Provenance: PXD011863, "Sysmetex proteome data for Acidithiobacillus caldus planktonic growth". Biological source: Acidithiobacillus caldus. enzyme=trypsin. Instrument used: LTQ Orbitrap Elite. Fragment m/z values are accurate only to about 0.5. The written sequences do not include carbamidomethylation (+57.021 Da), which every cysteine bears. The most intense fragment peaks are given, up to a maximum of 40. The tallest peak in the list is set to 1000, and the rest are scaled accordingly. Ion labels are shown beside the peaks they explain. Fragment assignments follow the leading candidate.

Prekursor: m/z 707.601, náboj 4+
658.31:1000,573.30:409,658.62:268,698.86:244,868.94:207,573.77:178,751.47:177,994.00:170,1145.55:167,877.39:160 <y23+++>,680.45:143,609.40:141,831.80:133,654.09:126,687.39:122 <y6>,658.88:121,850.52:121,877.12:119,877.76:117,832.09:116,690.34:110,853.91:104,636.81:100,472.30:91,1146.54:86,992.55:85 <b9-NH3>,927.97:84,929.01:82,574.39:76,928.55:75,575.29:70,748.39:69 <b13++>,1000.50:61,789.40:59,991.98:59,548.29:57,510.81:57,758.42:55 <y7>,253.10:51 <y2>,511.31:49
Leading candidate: VVHSEMVARIEDEPNYEAALAHLPH
Conf.: probable
Also possible: -
Modified residues: none
Source protein: Thiol peroxidase (tpx, A0A1E7YY68)
Position in protein: 141-165
Protein's organism: Acidithiobacillus caldus
Measured neutral mass: 2826.375 Da